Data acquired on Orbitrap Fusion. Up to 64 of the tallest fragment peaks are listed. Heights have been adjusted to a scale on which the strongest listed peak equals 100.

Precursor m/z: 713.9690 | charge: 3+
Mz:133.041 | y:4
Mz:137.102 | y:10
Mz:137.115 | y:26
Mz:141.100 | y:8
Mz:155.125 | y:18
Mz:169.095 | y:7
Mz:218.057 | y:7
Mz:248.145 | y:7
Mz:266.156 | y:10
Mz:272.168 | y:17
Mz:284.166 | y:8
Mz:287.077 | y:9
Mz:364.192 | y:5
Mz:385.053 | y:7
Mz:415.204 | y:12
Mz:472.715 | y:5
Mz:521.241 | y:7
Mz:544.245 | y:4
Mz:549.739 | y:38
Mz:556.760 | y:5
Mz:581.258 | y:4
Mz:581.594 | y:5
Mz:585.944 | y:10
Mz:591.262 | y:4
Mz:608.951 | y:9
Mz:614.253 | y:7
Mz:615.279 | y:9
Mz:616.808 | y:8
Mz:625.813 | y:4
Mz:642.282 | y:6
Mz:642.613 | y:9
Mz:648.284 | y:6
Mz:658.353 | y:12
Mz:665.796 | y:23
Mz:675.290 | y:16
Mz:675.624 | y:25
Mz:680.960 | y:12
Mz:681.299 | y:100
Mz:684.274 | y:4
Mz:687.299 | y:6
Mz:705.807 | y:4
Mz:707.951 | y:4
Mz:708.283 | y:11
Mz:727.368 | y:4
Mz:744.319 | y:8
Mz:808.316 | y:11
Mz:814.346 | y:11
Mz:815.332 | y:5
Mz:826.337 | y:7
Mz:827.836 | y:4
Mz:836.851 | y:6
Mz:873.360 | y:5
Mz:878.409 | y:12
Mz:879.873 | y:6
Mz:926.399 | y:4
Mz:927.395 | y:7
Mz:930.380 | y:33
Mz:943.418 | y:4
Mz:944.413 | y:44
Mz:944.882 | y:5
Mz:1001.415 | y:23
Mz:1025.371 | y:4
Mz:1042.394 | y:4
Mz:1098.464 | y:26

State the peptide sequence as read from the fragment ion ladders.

The precursor ion (m/z 713.9690, charge 3+) has a neutral mass of 2138.885 Da.

y series, read from the C-terminus, beginning at water plus a proton (19.018):
y1 155.125: +136.107 = K(+8.01)
y2 284.166: +129.041 = E
y3 415.204: +131.038 = M
y4 544.245: +129.041 = E
y5 615.279: +71.034 = A
y6 744.319: +129.040 = E
y7 873.360: +129.041 = E
y8 930.380: +57.020 = G
y9 1001.415: +71.035 = A
y10 1098.464: +97.049 = P
MH+ exceeds the last y ion by 1041.43, corresponding to a gap that this step does not resolve

b-ion series, N-terminus onward, starting at 1.007 (a proton):
b2 218.057: +217.050 = possibly C(+57.02) + G (order not shown)
b3 385.053: +166.996 = S(+79.97)
b? 1042.394: +657.341 = a gap that this step does not resolve

These singly charged ions give only part of the sequence: [217.050 Da]S(+79.97)[657.341 Da]PAGEEAEMEK(+8.01).

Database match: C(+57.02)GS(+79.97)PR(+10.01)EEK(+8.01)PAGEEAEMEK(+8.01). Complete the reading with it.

217.050 Da is C(+57.02)G, whose residues add up to 217.052.
657.341 Da is PR(+10.01)EEK(+8.01), whose residues add up to 657.356.
Calculated mass 2138.886 Da; observed 2138.885 Da.

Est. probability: 99%
What each peak is: 155.125: y1 | 284.166: y2 | 415.204: y3 | 544.245: y4 | 615.279: y5 | 744.319: y6 | 873.360: y7 | 930.380: y8 | 1001.415: y9 | 1098.464: y10 | 549.739: y10^2 | 878.409: y15^2 | 585.944: y15^3 | 218.057: b2 | 385.053: b3 | 1042.394: b8 | 137.115: y1-H2O | 266.156: y2-H2O | 287.077: b3-H3PO4 | 808.316: b7-H3PO4 | 944.413: b8-H3PO4 | 1025.371: b8-NH3 | 472.715: b8-H3PO4^2 | 521.241: b9-H3PO4^2 | 556.760: b10-H3PO4^2 | 814.346: b15-H3PO4^2 | 879.873: b16-H3PO4^2 | 133.041: a1 | 681.299: precursor-H3PO4^3 | 707.951: precursor-H2O^3 | 708.283: precursor-NH3^3 | 141.100: int. PA-CO | 169.095: int. PA | 658.353: int. PR(+10.01)EEK(+8.01)